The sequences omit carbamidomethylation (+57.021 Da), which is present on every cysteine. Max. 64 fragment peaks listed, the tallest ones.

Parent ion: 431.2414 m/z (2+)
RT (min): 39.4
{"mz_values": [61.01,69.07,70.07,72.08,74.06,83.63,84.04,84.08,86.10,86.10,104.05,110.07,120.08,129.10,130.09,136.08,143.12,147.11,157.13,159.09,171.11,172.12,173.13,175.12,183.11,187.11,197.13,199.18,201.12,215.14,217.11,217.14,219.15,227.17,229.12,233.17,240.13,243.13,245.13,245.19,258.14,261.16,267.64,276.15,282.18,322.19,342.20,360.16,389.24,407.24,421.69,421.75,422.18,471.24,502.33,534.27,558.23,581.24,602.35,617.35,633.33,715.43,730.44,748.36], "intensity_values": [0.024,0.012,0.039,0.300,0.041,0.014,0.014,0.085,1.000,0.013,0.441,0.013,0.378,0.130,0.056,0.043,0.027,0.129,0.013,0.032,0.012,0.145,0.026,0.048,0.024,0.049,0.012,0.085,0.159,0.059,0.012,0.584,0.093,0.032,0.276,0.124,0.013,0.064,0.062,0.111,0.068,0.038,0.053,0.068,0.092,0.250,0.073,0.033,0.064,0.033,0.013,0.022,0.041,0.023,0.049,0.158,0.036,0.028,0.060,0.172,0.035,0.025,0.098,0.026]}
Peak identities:
  147.11 y1 +K
  276.15 y2 +E
  389.24 y3 +L
  502.33 y4 +I
  617.35 y5 +D
  730.44 y6 +L
  245.13 b2 +ML
  360.16 b3 +D
  129.10 y1-H2O
  130.09 y1-NH3
  258.14 y2-H2O
  217.14 a2
  199.18 int(IL-CO)
  201.12 int(LD-CO)
  215.14 int(LE-CO)
  227.17 int(IL)
  229.12 int(LD)
  243.13 int(LE)
  342.20 int(LDI)
  471.24 int(DILE)
  84.04 imm E-H2O
  84.08 imm K-NH3
  86.10 imm L/I
  104.05 imm M
Peptide call: MLDILEK (prob. 98%)
Modifications: none
Elemental formula: C38H68N8O12S
Intensity explained: 60%
Bonds covered: 6 of 6
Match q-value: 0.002
Observed mass: 860.468 Da

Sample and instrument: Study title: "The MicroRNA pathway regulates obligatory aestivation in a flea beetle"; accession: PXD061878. The sample was taken from Psylliodes chrysocephalus. The peptides result from digestion with trypsin. For these measurements the instrument was Q Exactive and fragmentation was done by HCD.